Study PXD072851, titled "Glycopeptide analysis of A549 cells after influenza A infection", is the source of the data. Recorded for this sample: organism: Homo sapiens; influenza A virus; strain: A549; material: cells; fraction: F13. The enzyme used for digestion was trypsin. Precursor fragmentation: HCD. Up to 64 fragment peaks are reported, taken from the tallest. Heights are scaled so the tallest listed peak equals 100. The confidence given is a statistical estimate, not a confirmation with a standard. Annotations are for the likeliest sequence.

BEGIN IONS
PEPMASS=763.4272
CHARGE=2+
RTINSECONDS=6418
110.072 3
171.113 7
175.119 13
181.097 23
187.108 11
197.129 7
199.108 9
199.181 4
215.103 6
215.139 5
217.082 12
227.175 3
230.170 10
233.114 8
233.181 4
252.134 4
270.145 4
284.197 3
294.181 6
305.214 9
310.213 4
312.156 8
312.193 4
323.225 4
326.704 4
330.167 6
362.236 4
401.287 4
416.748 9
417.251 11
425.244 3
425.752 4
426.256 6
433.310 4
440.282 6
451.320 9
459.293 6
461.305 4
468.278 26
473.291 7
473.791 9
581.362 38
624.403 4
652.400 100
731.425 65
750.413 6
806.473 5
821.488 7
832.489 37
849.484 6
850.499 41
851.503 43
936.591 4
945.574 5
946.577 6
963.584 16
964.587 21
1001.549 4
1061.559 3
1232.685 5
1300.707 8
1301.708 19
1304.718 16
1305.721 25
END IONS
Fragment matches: 175.12 is y1, 401.29 is y3, 362.24 is b1, 461.31 is b2, 750.41 is b5, 849.48 is b6, 1001.55 is y9-CH4SO, 1061.56 is b8-CH4SO, 433.31 is a2, 821.49 is a6, 731.43 is precursor-CH4SO++, 305.21 is tag ion
Call: [+304.2071]-GVGTMVM[+15.9949]ELIR
Confidence: 0.90
Could also be: -
Modifications: a TMTpro tag on the N-terminus and oxidation on M7
Chemical formula: C59[13C]7H117N15[15N]2O19S2
Calculated mass: 1524.8329 Da
Precursor mass error: +4.6 ppm
Cleavages seen: 6 of 10